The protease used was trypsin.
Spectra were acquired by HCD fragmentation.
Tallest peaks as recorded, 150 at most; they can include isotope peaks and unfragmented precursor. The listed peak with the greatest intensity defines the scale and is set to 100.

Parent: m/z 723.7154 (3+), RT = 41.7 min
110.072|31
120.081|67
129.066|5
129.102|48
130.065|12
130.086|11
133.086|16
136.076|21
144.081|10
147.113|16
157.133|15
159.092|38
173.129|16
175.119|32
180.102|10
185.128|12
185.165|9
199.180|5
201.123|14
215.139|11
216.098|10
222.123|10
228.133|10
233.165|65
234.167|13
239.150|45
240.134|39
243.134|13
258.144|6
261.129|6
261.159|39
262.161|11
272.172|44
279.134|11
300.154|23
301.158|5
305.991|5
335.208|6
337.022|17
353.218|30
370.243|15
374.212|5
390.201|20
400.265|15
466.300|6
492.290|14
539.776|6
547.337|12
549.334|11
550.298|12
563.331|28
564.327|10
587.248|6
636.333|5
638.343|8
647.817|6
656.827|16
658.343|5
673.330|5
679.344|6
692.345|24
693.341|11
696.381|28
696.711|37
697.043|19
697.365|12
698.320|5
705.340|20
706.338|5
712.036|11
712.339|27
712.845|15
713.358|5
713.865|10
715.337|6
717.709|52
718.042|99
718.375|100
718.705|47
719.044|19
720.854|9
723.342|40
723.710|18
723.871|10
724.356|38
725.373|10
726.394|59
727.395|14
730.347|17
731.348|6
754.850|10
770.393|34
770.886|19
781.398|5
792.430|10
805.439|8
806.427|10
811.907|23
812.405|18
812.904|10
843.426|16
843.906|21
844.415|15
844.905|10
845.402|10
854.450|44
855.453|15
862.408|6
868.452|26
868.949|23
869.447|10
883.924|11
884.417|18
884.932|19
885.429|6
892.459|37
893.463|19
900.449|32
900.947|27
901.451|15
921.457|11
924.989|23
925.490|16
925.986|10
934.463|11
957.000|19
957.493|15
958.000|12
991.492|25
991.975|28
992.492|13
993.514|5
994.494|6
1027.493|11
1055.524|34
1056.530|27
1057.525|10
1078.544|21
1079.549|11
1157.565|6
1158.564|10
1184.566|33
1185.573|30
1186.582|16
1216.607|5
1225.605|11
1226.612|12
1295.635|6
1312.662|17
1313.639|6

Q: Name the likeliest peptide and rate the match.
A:
#1 QKILM(ox)VQSFSHQYAGIFR: very strong

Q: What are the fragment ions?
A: y1 at 175.12 | y4 at 492.29 | y5 at 563.33 | y6 at 726.39 | y7 at 854.45 | y9 at 1078.54 | y9++ at 539.78 | y10 at 1225.61 | y11++ at 656.83 | y12++ at 720.85 | y13++ at 770.39 | y14++ at 843.91 | y15++ at 900.45 | y16++ at 957.00 | b3 at 370.24 | b11++ at 658.34 | y11-NH3 at 1295.64 | y11-H2O++ at 647.82 | y12-NH3++ at 712.34 | y14-CH4SO++ at 811.91 | y15-CH4SO++ at 868.45 | y16-CH4SO++ at 924.99 | b2-H2O at 239.15 | b2-NH3 at 240.13 | b2-H2O++ at 120.08 | b3-NH3 at 353.22 | b4-NH3 at 466.30 | b4-H2O++ at 233.17 | b12-NH3++ at 713.87 | p-H2O+++ at 717.71 | p-NH3+++ at 718.04 | p+++ at 723.71 | internal AG at 129.07 | internal QS at 216.10 | internal VQ at 228.13 | internal LM(ox) at 261.13 | internal IF at 261.16 | internal ILM(ox) at 374.21 | H immonium at 110.07 | Y immonium at 136.08 | internal IF isotope at 262.16 | y12-NH3++ isotope at 712.85 | p-NH3+++ isotope at 718.38 | p-NH3+++ 2nd isotope at 718.71 | p-NH3+++ 3rd isotope at 719.04 | y6 isotope at 727.40 | y14-CH4SO++ isotope at 812.41 | y14-CH4SO++ 2nd isotope at 812.90 | y14++ isotope at 844.42 | y7 isotope at 855.45 | y15-CH4SO++ isotope at 868.95 | y15-CH4SO++ 2nd isotope at 869.45 | y15++ isotope at 900.95 | y15++ 2nd isotope at 901.45 | y16-CH4SO++ isotope at 925.49 | y16-CH4SO++ 2nd isotope at 925.99 | y9 isotope at 1079.55 | y10 isotope at 1226.61

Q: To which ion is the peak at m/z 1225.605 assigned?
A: The identity of the m/z 1225.605 peak is y10: the last 10 residues (FSHQYAGIFR), charge 1+.

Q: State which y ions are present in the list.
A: y1, y4, y5, y6, y7, y9, y10, y11, y12, y13, y14, y15 and y16.

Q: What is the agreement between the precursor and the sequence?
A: The m/z calculates to 723.7140, so the error is +2.0 ppm.